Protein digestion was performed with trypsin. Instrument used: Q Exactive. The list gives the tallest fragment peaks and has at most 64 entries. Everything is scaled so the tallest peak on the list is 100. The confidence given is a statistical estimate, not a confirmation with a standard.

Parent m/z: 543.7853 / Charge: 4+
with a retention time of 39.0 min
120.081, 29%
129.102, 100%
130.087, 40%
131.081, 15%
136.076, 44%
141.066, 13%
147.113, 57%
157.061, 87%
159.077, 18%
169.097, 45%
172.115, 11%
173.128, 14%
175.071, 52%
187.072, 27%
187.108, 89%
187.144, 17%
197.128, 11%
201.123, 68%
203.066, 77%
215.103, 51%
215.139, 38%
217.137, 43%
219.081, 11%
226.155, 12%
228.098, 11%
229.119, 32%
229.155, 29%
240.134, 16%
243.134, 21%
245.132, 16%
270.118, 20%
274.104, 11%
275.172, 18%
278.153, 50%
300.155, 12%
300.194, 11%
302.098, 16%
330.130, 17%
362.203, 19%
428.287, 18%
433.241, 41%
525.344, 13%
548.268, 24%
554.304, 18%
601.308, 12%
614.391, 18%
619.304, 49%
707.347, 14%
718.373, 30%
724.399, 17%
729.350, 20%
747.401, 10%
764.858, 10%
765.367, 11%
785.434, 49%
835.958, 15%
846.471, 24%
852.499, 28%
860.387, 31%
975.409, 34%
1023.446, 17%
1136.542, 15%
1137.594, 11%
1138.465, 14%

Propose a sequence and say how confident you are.
SDADLTPERIVEKVADASGAK
How sure: 99%

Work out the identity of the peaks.
mz,ion
129.102,y(1)-H2O
130.087,y(1)-NH3
147.113,y(1)
175.071,a(2)
201.123,y(2)-NH3
203.066,b(2)
274.104,b(3)
275.172,y(3)
300.155,internal-ADL
302.098,internal-DAD
362.203,y(4)
433.241,y(5)
548.268,y(6)
619.304,y(7)
718.373,y(8)
724.399,internal-PERIVE
785.434,y(15)(2+)
835.958,y(16)(2+)
846.471,y(9)

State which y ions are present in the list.
y1, y3, y4, y5, y6, y7, y8, y9, y15 and y16.

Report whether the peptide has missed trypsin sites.
Total missed: 2 (after R9 and K13).

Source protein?
Actin binding protein (AA0117_g3020, A0A177D5F6, Alternaria alternata), residues 141 to 161.